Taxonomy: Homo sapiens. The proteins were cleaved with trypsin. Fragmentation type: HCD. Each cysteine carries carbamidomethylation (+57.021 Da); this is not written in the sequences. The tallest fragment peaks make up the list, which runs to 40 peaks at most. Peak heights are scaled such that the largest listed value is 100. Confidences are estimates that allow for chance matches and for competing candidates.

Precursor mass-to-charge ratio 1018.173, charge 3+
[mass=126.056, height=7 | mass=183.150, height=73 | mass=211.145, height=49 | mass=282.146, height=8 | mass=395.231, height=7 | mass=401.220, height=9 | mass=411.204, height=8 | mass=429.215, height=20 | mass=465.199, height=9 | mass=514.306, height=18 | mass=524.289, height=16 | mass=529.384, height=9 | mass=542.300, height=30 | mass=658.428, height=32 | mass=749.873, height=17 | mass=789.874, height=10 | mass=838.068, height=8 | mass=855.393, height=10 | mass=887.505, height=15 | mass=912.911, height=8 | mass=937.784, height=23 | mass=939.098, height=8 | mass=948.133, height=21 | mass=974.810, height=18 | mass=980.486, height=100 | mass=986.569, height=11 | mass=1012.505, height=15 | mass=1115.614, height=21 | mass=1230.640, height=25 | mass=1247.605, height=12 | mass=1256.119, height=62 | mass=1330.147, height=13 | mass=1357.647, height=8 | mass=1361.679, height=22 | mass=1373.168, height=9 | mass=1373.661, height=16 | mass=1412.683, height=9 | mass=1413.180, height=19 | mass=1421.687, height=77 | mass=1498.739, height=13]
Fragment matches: [(529.38, "y4"), (658.43, "y5"), (887.51, "y7"), (986.57, "y8"), (1115.61, "y9"), (1230.64, "y10"), (1361.68, "y11"), (1498.74, "y12"), (749.87, "y12++"), (1256.12, "y21++"), (1373.17, "y23++"), (1421.69, "y24++"), (211.15, "b2"), (395.23, "b4"), (542.30, "b5"), (1247.61, "y21-NH3++"), (1412.68, "y24-H2O++"), (1413.18, "y24-NH3++"), (524.29, "b5-H2O"), (183.15, "a2"), (514.31, "a5"), (1012.51, "prec-NH3+++"), (282.15, "PPS internal"), (429.22, "PPSF internal"), (1373.66, "y23++ M+1")]
Shortlist: {"LPPSFPGNKDELMQHMDEVNDELIRK": 0.90}
Elemental formula: C132H210N36O43S2
Monoisotopic mass: 3051.4794 Da
Bonds covered: 12 of 25
Protein match: Epidermal growth factor receptor kinase substrate 8-like protein 2 (EPS8L2, Q9H6S3)
Precursor neutral mass: 3051.497 Da
Residues whose order the peaks leave open: L1-P2, P6-Q14, N20-D21, L23-K26